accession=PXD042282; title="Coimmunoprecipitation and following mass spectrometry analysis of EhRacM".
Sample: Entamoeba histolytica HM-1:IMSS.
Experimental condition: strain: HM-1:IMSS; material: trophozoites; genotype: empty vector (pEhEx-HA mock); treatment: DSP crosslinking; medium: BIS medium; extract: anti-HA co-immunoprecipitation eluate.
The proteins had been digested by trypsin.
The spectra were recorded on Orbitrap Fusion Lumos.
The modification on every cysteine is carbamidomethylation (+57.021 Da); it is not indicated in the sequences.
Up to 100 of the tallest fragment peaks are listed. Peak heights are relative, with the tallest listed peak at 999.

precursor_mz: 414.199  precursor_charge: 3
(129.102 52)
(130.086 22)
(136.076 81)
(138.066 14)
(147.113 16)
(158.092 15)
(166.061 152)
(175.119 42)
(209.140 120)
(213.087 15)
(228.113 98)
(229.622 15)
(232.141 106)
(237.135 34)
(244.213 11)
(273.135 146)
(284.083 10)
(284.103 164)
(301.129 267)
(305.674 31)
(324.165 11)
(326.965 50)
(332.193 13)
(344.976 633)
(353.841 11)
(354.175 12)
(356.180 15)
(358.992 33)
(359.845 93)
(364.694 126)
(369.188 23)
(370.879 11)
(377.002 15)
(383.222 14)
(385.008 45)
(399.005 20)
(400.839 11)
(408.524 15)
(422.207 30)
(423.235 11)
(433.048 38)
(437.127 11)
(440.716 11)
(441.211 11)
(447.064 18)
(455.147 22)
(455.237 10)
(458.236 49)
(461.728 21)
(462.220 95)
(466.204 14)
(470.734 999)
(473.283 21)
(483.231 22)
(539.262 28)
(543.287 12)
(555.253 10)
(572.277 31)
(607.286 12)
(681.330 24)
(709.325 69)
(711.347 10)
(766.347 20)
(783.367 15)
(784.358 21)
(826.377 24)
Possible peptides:
1. YHPDRNPEGR - 99%
Modified residues: none
Molecular formula: C52H77N19O17
Share of listed intensity explained: 56%
Measured neutral mass: 1239.575 Da
Stretches of unproven order: P7-E8
Annotation:
136.076,imm(Y)
158.092,y1-NH3
175.119,y1
213.087,int PD
229.622,y4++
232.141,y2
273.135,a2
301.129,b2
356.180,y6-NH3++
359.845,y9+++
364.694,y6++
369.188,int PDR
408.524,precursor-NH3+++
422.207,y7++
441.211,y4-NH3
458.236,y4
461.728,y8-H2O++
462.220,y8-NH3++
470.734,y8++
483.231,int PDRN
539.262,y9++
555.253,y5-NH3
572.277,y5
709.325,int PDRNPE
711.347,y6-NH3
826.377,y7-NH3